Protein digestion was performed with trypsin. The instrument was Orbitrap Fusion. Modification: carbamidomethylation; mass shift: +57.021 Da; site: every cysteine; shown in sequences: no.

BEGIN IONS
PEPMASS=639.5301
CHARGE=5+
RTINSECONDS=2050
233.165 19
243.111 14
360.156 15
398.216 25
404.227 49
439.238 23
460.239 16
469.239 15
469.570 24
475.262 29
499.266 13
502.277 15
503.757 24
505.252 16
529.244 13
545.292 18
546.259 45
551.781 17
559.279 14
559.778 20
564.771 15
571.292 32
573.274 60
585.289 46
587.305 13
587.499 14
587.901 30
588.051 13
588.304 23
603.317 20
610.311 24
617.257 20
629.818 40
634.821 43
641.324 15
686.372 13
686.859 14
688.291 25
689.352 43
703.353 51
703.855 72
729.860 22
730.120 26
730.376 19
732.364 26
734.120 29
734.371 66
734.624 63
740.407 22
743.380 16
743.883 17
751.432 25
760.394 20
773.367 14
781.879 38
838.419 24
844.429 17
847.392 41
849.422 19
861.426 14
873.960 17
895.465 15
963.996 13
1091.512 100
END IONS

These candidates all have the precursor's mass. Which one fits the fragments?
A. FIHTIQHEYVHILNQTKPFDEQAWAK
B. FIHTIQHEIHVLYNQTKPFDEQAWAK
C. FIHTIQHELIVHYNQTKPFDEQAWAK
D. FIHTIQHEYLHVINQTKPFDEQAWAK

(A)

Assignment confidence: high
Peak assignments: 233.165: a2; 360.156: int(PFD); 398.216: b3; 404.227: y3; 439.238: b7(2+); 469.239: b11(3+); 469.570: b11(3+) 13C; 475.262: y4; 499.266: b4; 503.757: b8(2+); 546.259: y9(2+); 559.279: y14(3+); 585.289: b9(2+); 587.499: y24(5+); 603.317: y5; 610.311: y10(2+); 617.257: int(PFDEQ); 634.821: b10(2+); 688.291: int(PFDEQA); 703.353: b11(2+); 703.855: b11(2+) 13C; 732.364: y6; 740.407: b6; 773.367: y13-17(2+); 781.879: y13(2+); 838.419: y14(2+); 847.392: y7; 861.426: y21(3+); 1091.512: y9